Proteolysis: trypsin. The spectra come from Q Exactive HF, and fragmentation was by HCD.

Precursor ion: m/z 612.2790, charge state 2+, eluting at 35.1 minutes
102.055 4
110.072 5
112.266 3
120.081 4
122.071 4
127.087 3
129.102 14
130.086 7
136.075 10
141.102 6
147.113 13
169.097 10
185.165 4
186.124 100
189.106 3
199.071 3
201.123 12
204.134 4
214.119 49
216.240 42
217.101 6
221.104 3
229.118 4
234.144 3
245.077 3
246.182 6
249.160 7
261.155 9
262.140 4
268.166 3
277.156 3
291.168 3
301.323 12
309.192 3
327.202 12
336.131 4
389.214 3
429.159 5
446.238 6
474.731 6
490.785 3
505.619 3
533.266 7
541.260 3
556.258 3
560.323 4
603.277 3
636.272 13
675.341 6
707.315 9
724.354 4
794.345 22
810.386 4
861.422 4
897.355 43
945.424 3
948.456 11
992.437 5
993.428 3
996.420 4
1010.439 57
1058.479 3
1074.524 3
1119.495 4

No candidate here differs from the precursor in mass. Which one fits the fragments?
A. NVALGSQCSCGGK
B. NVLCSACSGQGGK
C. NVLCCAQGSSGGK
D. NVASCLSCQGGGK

Answer: B
Match counts for b and y ions: 5 for A, 13 for B, 8 for C and 7 for D.

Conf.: very high, 99%
Peak annotations: y(1)-H2O 129.102, y(1)-NH3 130.086, y(1) 147.113, a(2) 186.124, LC-CO internal 189.106, y(2) 204.134, b(2) 214.119, LC internal 217.101, y(3) 261.155, b(3)-H2O 309.192, b(3) 327.202, y(4) 389.214, y(5) 446.238, y(6) 533.266, parent-H2O++ 603.277, y(7) 636.272, y(8) 707.315, y(9) 794.345, y(10) 897.355, y(11)-H2O 992.437, y(11) 1010.439